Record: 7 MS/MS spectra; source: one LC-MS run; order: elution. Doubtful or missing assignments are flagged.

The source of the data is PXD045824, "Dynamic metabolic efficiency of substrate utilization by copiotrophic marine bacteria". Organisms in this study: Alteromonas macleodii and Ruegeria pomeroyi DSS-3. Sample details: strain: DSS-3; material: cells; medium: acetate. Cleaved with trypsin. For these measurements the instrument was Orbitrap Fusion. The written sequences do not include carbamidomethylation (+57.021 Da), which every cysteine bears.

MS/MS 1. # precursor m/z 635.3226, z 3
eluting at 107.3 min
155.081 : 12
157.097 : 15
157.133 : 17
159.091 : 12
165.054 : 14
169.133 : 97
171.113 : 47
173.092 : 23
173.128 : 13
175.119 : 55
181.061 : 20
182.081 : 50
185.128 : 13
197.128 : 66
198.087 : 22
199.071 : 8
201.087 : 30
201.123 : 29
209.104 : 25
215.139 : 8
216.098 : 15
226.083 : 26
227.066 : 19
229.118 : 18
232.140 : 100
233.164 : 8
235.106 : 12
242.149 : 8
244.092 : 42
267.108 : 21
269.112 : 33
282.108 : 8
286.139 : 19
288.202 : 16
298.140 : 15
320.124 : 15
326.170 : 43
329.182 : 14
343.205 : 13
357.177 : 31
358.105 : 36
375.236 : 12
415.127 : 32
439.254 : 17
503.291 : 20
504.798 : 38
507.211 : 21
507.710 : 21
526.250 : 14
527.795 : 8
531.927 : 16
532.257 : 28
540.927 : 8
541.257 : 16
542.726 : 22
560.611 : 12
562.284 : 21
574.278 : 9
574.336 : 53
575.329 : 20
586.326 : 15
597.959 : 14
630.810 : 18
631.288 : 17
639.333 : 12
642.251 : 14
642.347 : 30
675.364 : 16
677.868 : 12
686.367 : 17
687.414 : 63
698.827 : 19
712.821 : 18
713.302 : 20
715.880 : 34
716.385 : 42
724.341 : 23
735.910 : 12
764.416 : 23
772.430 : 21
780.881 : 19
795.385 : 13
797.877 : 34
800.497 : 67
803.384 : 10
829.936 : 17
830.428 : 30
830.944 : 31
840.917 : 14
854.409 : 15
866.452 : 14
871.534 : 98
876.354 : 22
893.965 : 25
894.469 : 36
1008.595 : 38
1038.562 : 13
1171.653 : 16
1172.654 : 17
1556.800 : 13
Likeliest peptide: QDMGVEAYHALIAQSLR picked at isotope +2
Confidence: 0.99
Chemical formula: C82H132N24O26S
Theoretical neutral mass: 1900.9465 Da
Protein: Glucose-6-phosphate 1-dehydrogenase (zwf-1, Q5LRS7)
Position in protein: 52-68
Organism: Ruegeria pomeroyi
Peak labels: 871.534 y8+, 800.497 y7+, 687.414 y6+, 175.119 y1+, 574.336 y5+, 244.092 b2+, 504.798 y9++, 1008.595 y9+, 358.105 b3-NH3+, 415.127 b4-NH3+, 357.177 int GVEA, 226.083 b2-H2O+, 764.416 y14++, 876.354 b8-H2O+, 542.726 b10-H2O++, 507.710 b9-H2O++ isotope, 507.211 b9-H2O++, 713.302 b7-H2O+, 503.291 y4+, 286.139 int GVE, 227.066 b2-NH3+, 829.936 y15++, 686.367 y12++, 1172.654 y10+ isotope, 1171.653 y10+, 288.202 y2+, 586.326 y10++, 216.098 a2+, 642.251 b6-H2O+, 329.182 int QSL, 735.910 y13++, 677.868 y12-NH3++, 375.236 y3+

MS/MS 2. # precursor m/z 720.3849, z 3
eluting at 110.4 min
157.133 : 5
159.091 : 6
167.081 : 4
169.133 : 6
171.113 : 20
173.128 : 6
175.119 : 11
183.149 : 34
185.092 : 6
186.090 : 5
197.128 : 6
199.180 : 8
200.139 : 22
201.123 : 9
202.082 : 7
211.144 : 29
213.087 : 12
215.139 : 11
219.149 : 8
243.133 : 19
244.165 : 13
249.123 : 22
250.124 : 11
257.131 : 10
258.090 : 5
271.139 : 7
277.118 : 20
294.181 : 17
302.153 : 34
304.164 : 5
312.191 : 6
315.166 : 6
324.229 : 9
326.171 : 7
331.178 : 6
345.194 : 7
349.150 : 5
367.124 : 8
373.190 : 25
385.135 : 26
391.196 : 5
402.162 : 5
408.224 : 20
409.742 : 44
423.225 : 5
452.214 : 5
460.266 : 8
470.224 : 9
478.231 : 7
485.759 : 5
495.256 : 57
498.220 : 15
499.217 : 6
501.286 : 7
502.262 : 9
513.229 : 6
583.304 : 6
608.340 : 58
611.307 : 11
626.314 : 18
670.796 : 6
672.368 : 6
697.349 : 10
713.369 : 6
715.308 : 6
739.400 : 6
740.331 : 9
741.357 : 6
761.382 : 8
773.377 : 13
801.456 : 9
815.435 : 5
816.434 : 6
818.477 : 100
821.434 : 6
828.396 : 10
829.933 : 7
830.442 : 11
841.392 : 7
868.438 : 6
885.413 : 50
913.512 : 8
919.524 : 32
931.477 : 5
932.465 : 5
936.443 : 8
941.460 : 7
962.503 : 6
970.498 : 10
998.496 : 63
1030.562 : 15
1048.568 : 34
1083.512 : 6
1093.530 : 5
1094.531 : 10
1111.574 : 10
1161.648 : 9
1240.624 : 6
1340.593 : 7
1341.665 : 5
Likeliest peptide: GLMAKPN(deam)GDIIETPIISNFK
Confidence: 0.95
Chemical formula: C97H159N23O30S
Theoretical neutral mass: 2158.1344 Da
Protein: DNA-directed RNA polymerase subunit beta' (rpoC, Q5LMQ6)
Position in protein: 742-761
Organism: Ruegeria pomeroyi
Peak labels: 818.477 y7+, 998.496 b10+, 608.340 y5+, 495.256 y4+, 885.413 b9+, 409.742 y7++, 302.153 b3+, 1048.568 y9+, 183.149 int PI-CO, 919.524 y8+, 211.144 int PI, 385.135 int PN(deam)GD, 373.190 b4+, 200.139 int AK, 171.113 b2+, 408.224 y3+, 243.133 int IE, 294.181 y2+, 498.220 int PN(deam)GDI, 1030.562 y9-H2O+, 213.087 int PN(deam), 611.307 int PN(deam)GDII, 830.442 y15++ isotope, 215.139 int IE-CO, 970.498 a10+, 1111.574 b11+, 324.229 int PII, 801.456 y7-NH3+, 1161.648 y10+, 201.123 int IS, 460.266 y8++, 478.231 y4-NH3+, 829.933 y15++, 202.082 int SN, 501.286 b5+, 345.194 a4+, 1240.624 b12+, 185.092 int PN(deam)-CO, 173.128 int IS-CO, 713.369 b7+, 672.368 int PIISNF, 312.191 int TPI, 315.166 int ISN, 331.178 int MAK, 391.196 y3-NH3+, 349.150 int SNF, 1341.665 b13+

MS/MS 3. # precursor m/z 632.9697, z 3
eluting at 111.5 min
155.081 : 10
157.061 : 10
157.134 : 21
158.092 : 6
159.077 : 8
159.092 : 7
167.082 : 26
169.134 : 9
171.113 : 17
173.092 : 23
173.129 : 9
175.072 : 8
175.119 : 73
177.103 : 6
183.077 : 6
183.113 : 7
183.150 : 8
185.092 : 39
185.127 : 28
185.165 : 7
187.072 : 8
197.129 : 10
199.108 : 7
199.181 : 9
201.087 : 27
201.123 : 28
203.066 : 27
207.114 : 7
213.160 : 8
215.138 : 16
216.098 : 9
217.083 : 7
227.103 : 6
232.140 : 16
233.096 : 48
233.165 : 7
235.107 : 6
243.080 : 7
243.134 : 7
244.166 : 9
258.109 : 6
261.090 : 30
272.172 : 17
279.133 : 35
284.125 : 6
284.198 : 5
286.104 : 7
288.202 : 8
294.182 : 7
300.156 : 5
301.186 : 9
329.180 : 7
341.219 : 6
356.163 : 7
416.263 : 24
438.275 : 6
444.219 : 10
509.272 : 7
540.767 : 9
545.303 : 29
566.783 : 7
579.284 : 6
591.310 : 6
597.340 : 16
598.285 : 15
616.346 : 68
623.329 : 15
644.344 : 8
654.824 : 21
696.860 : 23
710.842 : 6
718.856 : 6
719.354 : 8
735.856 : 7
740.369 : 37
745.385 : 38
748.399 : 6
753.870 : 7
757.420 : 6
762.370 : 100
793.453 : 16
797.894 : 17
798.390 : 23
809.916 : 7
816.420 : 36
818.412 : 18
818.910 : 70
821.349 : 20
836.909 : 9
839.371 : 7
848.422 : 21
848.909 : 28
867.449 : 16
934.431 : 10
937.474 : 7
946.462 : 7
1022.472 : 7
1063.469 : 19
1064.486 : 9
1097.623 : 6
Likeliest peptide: EMLSQIDLEAEAEQLR, carrying a sodium ion in place of a proton (+21.982 Da) at an undetermined site
Confidence: 0.90
Protein: DNA-directed RNA polymerase subunit beta' (rpoC, Q5LMQ6)
Position in protein: 190-205
Organism: Ruegeria pomeroyi
Peak labels: 762.370 y13++, 175.119 y1+, 818.910 y14++, 616.346 y5+, 233.096 a2+, 745.385 y6+, 816.420 y7+, 261.090 b2+, 545.303 y4+, 416.263 y3+, 654.824 y11++, 1063.469 b9-H2O+, 598.285 y10++, 540.767 y9++, 288.202 y2+, 719.354 y12++ isotope, 356.163 b3-H2O+, 329.180 int LSQ, 809.916 y14-H2O++, 243.080 b2-H2O+, 718.856 y12++, 158.092 y1-NH3+, 300.156 y5-NH3++

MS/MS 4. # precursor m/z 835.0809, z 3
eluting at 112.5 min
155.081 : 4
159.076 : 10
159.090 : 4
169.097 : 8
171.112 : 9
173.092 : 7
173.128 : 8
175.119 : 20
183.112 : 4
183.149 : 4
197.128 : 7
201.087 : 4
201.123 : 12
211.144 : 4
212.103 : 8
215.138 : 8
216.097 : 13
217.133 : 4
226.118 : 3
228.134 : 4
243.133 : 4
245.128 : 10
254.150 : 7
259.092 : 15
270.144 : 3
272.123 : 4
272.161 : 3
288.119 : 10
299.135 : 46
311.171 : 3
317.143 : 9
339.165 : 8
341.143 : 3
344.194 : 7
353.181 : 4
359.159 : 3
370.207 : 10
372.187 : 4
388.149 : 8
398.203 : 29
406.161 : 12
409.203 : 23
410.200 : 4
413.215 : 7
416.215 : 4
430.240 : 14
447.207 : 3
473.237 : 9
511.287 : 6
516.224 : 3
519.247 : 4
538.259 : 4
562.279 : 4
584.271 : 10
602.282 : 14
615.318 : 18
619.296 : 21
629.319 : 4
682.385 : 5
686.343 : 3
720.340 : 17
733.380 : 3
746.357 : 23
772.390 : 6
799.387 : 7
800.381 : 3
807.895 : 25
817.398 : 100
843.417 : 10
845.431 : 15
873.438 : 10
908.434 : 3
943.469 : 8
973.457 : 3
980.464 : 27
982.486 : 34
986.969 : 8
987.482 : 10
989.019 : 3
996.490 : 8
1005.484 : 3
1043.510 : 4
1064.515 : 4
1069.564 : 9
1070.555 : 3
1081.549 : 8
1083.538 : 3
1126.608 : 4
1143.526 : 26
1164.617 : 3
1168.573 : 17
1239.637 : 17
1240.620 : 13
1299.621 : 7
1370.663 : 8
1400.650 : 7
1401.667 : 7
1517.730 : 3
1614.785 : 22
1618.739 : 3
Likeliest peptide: SGATVLSAEAPFMASVHVMGGAPGTR picked at isotope +2
Confidence: 0.85
Lower-ranked matches: SGATVLTADAPFMASVHVMGGAPGTR picked at isotope +2 (0.15)
Chemical formula: C107H173N31O34S2
Theoretical neutral mass: 2500.2203 Da
Protein: Peptidase, T4 family (SPO0129, Q5LWS1)
Position in protein: 27-52
Organism: Ruegeria pomeroyi
Peak labels (best match): 299.135 b4-H2O+, 982.486 y10+, 398.203 b5-H2O+, 807.895 y16++, 746.357 y8+, 1614.785 y16+, 175.119 y1+, 615.318 y7+, 1168.573 y12+, 1239.637 y13+, 845.431 y9+, 430.240 y4+, 216.097 b3+, 843.417 y17++, 288.119 int SAE, 317.143 b4+, 1370.663 y14+, 1081.549 y11+, 986.969 y20++, 799.387 y16-NH3++, 413.215 y4-NH3+, 254.150 int ATV-H2O, 511.287 b6-H2O+, 416.215 b5+, 272.123 int AEA, 1043.510 y21++, 1064.515 y11-NH3+, 1517.730 y15+, 226.118 int GAP, 447.207 int APFM, 272.161 int ATV

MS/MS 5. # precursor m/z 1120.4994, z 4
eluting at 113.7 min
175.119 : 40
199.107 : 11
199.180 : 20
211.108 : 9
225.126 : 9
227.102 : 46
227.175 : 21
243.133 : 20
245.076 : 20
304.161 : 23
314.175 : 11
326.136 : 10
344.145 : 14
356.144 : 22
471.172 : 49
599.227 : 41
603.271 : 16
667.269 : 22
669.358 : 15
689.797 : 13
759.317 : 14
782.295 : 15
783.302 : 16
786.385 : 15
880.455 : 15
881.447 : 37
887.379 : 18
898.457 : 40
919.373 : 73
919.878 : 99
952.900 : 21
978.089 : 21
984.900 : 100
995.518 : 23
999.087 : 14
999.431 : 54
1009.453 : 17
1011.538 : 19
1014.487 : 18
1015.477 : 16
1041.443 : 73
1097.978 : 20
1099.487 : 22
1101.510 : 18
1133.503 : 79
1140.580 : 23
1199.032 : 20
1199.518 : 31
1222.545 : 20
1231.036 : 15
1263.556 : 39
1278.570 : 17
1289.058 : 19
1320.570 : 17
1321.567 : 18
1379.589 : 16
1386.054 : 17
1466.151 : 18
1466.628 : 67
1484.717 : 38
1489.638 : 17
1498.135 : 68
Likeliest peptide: LIEANQTQIEVDEPEEDQMALLMGAESDRPVEDDM(ox)SEER picked at isotope +1
Confidence: 0.90
Chemical formula: C182H293N49O76S3
Theoretical neutral mass: 4476.9731 Da
Protein: DNA-directed RNA polymerase subunit omega (rpoZ, Q5LNK0)
Position in protein: 67-105
Organism: Ruegeria pomeroyi
Peak labels: 984.900 y17++, 919.878 y16++ isotope, 1133.503 y20++, 919.373 y16++, 1041.443 y18++, 1498.135 y26++, 999.431 y26+++ isotope, 471.172 int DEPE, 227.102 int EP, 599.227 int PEEDQ, 175.119 y1+, 898.457 b8+, 881.447 b8-NH3+, 304.161 y2+, 1140.580 b10+, 356.144 int EPE, 667.269 y5+, 227.175 b2+, 952.900 y17-CH4SO++, 1097.978 y19++, 1199.032 y21++, 199.180 a2+, 243.133 int IE, 245.076 int DE, 1011.538 b9+, 887.379 y16-CH4SO++, 1489.638 y26-NH3++, 1320.570 y23++, 603.271 y5-CH4SO+, 783.302 y6+ isotope, 669.358 b6+, 880.455 b8-H2O+, 782.295 y6+, 999.087 y26+++, 344.145 int EVD, 689.797 y11++, 199.107 int EP-CO, 326.136 int EVD-H2O

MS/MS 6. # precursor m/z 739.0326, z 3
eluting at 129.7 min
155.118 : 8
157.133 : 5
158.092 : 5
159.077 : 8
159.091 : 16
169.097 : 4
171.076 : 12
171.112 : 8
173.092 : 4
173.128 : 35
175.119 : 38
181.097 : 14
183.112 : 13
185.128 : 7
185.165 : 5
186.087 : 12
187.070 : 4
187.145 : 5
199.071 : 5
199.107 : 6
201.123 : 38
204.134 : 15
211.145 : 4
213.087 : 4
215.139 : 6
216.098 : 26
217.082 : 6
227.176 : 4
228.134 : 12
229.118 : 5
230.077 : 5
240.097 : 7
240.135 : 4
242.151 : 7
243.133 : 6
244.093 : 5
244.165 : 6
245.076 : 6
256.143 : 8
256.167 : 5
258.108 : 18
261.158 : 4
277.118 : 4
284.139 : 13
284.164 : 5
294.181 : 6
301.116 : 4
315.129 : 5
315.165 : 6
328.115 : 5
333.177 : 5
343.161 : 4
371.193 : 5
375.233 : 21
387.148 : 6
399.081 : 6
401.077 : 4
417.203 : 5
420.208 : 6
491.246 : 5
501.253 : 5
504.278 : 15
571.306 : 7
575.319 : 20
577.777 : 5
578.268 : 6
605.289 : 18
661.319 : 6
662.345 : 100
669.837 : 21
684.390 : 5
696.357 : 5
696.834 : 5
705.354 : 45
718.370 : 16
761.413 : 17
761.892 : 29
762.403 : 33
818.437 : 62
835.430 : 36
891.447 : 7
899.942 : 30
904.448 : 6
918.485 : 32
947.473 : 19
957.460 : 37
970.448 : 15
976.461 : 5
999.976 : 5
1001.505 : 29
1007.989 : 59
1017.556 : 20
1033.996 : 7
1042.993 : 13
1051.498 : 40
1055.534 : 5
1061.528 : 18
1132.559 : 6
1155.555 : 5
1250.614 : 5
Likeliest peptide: no reliable match

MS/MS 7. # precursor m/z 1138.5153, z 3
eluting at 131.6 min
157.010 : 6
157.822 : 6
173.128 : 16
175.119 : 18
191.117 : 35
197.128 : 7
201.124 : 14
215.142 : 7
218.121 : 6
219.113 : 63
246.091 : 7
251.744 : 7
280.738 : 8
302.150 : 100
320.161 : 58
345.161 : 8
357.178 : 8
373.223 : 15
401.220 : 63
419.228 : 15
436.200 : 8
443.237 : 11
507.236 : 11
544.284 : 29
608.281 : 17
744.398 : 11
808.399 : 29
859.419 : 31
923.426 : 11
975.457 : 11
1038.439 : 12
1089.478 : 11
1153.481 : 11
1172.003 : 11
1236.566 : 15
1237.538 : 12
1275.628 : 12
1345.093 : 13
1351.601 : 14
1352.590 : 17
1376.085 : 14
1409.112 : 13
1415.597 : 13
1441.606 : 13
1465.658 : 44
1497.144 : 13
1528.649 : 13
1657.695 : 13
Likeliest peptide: FATVIENMVFDEETKELDFDDDSLTANM(ox)R picked at isotope +2
Confidence: 0.99
Chemical formula: C146H223N35O55S2
Theoretical neutral mass: 3410.5170 Da
Protein: Phosphoenolpyruvate carboxykinase (ATP) (pckA, Q5LVJ2)
Position in protein: 296-324
Organism: Ruegeria pomeroyi
Peak labels: 302.150 b3-H2O+, 219.113 b2+, 401.220 b4-H2O+, 320.161 b3+, 191.117 a2+, 544.284 y5-CH4SO+, 808.399 y7+, 175.119 y1+, 608.281 y5+, 173.128 int TV-CO, 419.228 b4+, 1376.085 y23++, 201.124 int TV, 1528.649 y13+, 1497.144 y25++, 1657.695 y14+, 1038.439 y9+, 744.398 y7-CH4SO+, 923.426 y8+, 1153.481 y10+, 1089.478 y10-CH4SO+, 443.237 y4-CH4SO+, 507.236 y4+, 345.161 int NMV, 357.178 int IEN, 436.200 y3+, 246.091 int NM